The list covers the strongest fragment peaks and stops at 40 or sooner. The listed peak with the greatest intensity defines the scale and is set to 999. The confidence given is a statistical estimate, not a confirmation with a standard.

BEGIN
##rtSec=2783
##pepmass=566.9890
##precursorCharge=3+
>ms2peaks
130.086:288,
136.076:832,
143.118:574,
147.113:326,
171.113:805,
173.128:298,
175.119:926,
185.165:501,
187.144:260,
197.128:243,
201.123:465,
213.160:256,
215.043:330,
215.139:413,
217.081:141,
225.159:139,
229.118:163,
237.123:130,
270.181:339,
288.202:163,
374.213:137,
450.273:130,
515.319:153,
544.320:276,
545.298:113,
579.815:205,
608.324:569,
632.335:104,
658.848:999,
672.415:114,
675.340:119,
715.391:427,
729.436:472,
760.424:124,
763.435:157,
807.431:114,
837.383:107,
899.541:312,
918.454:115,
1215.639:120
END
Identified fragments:
a2+ 143.12
b2+ 171.11
y1+ 175.12
int. VI-CO 185.17
int. IT-CO 187.14
int. IT-H2O 197.13
int. VI 213.16
int. IT 215.14
b3+ 270.18
y3+ 374.21
y9++ 450.27
y5+ 544.32
y12++ 579.82
y13++ 608.32
y14++ 658.85
y6+ 672.42
y15++ 715.39
y7+ 729.44
y9+ 899.54
y13+ 1215.64
Peptide matches:
#1 VAVITGSGDGLGKGIAQR | near certain
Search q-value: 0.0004
Precursor neutral mass: 1697.945 Da

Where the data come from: Enzyme used for proteolysis: trypsin. Source instrument: Q Exactive.